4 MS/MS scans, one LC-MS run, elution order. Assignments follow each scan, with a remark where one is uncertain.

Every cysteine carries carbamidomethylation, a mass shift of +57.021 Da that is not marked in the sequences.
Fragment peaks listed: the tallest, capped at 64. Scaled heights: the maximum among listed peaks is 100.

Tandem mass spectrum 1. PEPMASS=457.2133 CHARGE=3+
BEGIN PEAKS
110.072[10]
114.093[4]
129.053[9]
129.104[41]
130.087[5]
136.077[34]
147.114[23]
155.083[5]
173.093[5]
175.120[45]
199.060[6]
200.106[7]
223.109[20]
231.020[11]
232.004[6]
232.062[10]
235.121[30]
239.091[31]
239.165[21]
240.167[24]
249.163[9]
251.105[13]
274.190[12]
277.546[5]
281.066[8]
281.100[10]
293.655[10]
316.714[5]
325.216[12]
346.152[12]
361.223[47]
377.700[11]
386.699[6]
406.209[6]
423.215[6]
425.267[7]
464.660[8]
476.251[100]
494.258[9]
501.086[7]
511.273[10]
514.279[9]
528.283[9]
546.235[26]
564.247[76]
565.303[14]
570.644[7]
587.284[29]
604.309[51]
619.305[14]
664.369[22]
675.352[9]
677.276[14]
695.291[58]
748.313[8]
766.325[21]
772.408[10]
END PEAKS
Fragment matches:
y1: 175.120
y2: 274.190
y3: 361.223
y4: 476.251
y5: 604.309
y6: 675.352
b2: 235.121
b5: 564.247
b6: 695.291
b7: 766.325
y5-NH3: 587.284
y5-H2O++: 293.655
b3-H2O: 346.152
b5-H2O: 546.235
b6-H2O: 677.276
b7-H2O: 748.313
int. AQ: 200.106
imm(H): 110.072
Putative IDs:
1. HPEAEMAQN(deam)SVR	99%
Theoretical neutral mass: 1368.6092 Da

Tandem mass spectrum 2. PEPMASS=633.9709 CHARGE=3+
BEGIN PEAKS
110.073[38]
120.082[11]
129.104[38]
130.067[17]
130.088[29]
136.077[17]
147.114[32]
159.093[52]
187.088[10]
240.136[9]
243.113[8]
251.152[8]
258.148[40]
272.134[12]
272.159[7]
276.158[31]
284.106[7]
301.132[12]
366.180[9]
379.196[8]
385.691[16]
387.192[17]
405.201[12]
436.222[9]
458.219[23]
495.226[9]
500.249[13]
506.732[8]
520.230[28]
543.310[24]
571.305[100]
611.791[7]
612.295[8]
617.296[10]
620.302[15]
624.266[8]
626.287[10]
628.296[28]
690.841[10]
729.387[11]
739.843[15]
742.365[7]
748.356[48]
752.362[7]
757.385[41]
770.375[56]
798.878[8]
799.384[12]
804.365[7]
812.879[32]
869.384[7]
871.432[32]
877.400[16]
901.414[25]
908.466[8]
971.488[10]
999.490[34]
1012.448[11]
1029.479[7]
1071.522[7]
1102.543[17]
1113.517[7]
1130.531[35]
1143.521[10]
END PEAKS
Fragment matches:
y1: 147.114
y2: 276.158
y3: 405.201
y4: 520.230
y6: 770.375
y6++: 385.691
y7: 901.414
y8: 1029.479
y9: 1143.521
b3: 458.219
b4: 571.305
b5: 757.385
b5++: 379.196
b6: 871.432
b6++: 436.222
b7: 999.490
b7++: 500.249
b8: 1130.531
b10++: 690.841
b11++: 748.356
b12++: 812.879
b13++: 877.400
y1-H2O: 129.104
y1-NH3: 130.088
y2-H2O: 258.148
y3-H2O: 387.192
y6-H2O: 752.362
y8-NH3: 1012.448
y8-NH3++: 506.732
b11-NH3++: 739.843
b12-NH3++: 804.365
a4: 543.310
a5: 729.387
a7: 971.488
a8: 1102.543
p-NH3+++: 628.296
int. NQ: 243.113
int. HI: 251.152
int. WN: 301.132
int. HID: 366.180
int. HIDE: 495.226
imm(H): 110.073
imm(W): 159.093
Putative IDs:
1. RDWIWNQMHIDEEK	99%
Theoretical neutral mass: 1898.8734 Da

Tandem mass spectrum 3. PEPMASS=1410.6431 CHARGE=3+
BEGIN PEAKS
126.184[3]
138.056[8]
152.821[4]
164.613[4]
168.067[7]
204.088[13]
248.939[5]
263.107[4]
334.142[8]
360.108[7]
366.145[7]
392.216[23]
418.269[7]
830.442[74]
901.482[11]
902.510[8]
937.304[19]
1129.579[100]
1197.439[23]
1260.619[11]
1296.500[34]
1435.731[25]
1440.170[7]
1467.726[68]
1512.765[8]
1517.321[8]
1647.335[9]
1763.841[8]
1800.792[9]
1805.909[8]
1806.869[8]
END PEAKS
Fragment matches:
y4: 392.216
y8: 830.442
y9: 901.482
y11: 1129.579
y12: 1260.619
y28++: 1467.726
y31++: 1647.335
b3: 334.142
b8: 937.304
b10: 1197.439
b11: 1296.500
y28-CH4SO++: 1435.731
int. FD: 263.107
int. DED: 360.108
Putative IDs:
1. AFDEDEDDPYVPM(ox)RPGVATPLVSSSDYMPMAPQNVSASK	55%
2. AFDEDEDDPYVPMRPGVATPLVSSSDYM(ox)PMAPQNVSASK	5%
The site of the modification is ambiguous.

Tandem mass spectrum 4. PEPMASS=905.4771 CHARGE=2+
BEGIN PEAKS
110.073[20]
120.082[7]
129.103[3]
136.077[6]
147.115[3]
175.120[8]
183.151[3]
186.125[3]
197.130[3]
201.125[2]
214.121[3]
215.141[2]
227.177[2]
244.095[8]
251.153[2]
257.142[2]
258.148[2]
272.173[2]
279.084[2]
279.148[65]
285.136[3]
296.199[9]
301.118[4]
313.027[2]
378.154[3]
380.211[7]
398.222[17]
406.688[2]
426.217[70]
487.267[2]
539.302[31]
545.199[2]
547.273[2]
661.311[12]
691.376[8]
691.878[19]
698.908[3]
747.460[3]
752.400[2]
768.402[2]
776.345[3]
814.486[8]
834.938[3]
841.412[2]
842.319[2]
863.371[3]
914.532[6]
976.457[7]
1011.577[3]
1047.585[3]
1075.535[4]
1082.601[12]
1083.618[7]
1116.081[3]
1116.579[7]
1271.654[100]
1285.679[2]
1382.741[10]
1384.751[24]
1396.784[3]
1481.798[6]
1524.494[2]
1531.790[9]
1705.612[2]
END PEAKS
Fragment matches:
y1: 175.120
y5: 547.273
y6: 661.311
y7: 776.345
y8: 863.371
y9: 976.457
y10: 1075.535
y12: 1271.654
y13: 1384.751
y14: 1531.790
y15++: 834.938
b2: 279.148
b3: 426.217
b4: 539.302
a2: 251.153
a3: 398.222
int. PV: 197.130
int. IS: 201.125
int. HF-CO: 257.142
int. HF: 285.136
int. PVV: 296.199
imm(H): 110.073
imm(F): 120.082
Putative IDs:
1. (ac)-VHFLPVVISDNGMPSR	98%
Theoretical neutral mass: 1808.9243 Da

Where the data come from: The sample derives from Homo sapiens. The peptides result from digestion with trypsin. Fragmentation type: HCD.